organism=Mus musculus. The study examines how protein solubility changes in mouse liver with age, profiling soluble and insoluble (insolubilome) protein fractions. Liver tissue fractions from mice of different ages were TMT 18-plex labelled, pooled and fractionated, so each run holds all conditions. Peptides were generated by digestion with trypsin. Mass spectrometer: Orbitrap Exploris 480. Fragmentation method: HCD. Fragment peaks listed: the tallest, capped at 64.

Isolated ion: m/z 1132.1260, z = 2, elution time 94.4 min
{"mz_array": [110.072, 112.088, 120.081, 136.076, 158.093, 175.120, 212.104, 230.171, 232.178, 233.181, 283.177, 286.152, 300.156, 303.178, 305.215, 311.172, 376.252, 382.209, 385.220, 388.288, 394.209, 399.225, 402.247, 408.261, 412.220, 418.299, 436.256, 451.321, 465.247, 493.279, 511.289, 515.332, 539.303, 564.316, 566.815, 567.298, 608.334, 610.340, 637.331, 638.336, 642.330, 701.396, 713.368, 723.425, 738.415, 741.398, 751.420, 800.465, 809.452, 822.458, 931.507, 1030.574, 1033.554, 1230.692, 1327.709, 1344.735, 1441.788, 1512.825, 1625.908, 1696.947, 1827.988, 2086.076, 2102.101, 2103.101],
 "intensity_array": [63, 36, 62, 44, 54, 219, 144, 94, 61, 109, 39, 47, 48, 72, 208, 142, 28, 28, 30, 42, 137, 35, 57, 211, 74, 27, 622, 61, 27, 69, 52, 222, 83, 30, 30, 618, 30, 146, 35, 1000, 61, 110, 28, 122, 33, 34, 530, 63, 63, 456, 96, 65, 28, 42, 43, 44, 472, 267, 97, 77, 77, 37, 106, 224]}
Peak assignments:
ion	m/z
y1 +R	175.120
y3 +GA	303.178
y4 +V	402.247
y5 +L	515.332
y7 +GE	701.396
y8 +V	800.465
y9 +M	931.507
y10 +V	1030.574
y12 +VT	1230.692
y13 +N	1344.735
y14 +P	1441.788
y15 +A	1512.825
y16 +I	1625.908
y17 +A	1696.947
y18 +M	1827.988
b1 +[TMTpro]-M	436.256
b2 +M	567.298
b3 +A	638.336
b4 +I	751.420
b5 +A	822.458
b7 +PN	1033.554
y1-17	158.093
y3-17	286.152
y4-17	385.220
y13-17	1327.709
a1	408.261
a2	539.303
a3	610.340
a4	723.425
int(PN)	212.104
int(GEL)	300.156
int(PNV)	311.172
int(APNV)	382.209
int(VGEL)	399.225
int(PNVT)	412.220
int(PNVTV)	511.289
int(PNVTVM)	642.330
immonium R-17	112.088
tag ion	305.215
Top candidate: [TMTpro]-MMAIAPNVTVMVGELVGAR (99%)
Molecular formula: C92[13C]7H172N24[15N]2O27S3; Mass error: +6.7 ppm; Matched intensity: 82%; Bonds covered: 15 of 18; Protein match: Nucleolar protein 58 (Nop58, Q6DFW4); Position in protein: 279-297; Taxon: Mus musculus; Precursor neutral mass: 2262.237 Da; Order not shown by the fragments: V8-T9, G13-E14, G17-A18